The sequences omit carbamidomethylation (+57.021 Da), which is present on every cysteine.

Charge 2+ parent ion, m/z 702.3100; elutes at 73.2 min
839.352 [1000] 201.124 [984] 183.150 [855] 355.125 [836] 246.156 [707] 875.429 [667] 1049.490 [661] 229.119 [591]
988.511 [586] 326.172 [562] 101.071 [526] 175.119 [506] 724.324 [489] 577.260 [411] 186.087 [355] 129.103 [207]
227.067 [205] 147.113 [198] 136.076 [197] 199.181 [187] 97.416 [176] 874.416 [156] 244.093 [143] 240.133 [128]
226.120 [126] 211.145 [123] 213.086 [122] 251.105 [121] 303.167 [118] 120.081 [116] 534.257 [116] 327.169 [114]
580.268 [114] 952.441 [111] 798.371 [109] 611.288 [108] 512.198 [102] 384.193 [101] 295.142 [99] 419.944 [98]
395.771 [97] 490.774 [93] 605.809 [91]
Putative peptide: [Gln->pyro-Glu]-QDQPIDFSEDAR
Estimated probability: 0.99
Modified residues: cyclisation to pyroglutamate on the N-terminus
Elemental formula: C59H86N16O24
Calculated mass: 1402.6001 Da
Error: +3.8 ppm
Matched intensity: 47%
Bond coverage: 8 of 11
Protein match: Large ribosomal subunit protein mL38 (MRPL38, Q96DV4)
Species: Homo sapiens
Observed mass: 1402.605 Da
Order not shown by the fragments: Q1-D2, S8-D10
Fragment matches:
839.352 [1000] [y7] 201.124 [984] [n/a] 183.150 [855] [n/a] 355.125 [836] [b3] 246.156 [707] [y2] 875.429 [667] [n/a] 1049.490 [661] [y9] 229.119 [591] [n/a]
988.511 [586] [n/a] 326.172 [562] [int. PID] 101.071 [526] [Q immonium] 175.119 [506] [y1] 724.324 [489] [y6] 577.260 [411] [y5] 186.087 [355] [n/a] 129.103 [207] [n/a]
227.067 [205] [b2] 147.113 [198] [n/a] 136.076 [197] [n/a] 199.181 [187] [n/a] 97.416 [176] [n/a] 874.416 [156] [n/a] 244.093 [143] [n/a] 240.133 [128] [n/a]
226.120 [126] [n/a] 211.145 [123] [n/a] 213.086 [122] [n/a] 251.105 [121] [n/a] 303.167 [118] [n/a] 120.081 [116] [F immonium] 534.257 [116] [n/a] 327.169 [114] [n/a]
580.268 [114] [y10-H2O++] 952.441 [111] [y8] 798.371 [109] [n/a] 611.288 [108] [n/a] 512.198 [102] [n/a] 384.193 [101] [n/a] 295.142 [99] [n/a] 419.944 [98] [n/a]
395.771 [97] [n/a] 490.774 [93] [n/a] 605.809 [91] [n/a]

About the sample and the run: Sample organism: Homo sapiens. Conditions of this sample: material: erythroid cells differentiated from umbilical cord blood; fraction: SCX fraction 1; method: label-free, Q Exactive. Digest: trypsin. Peptides were fragmented with HCD.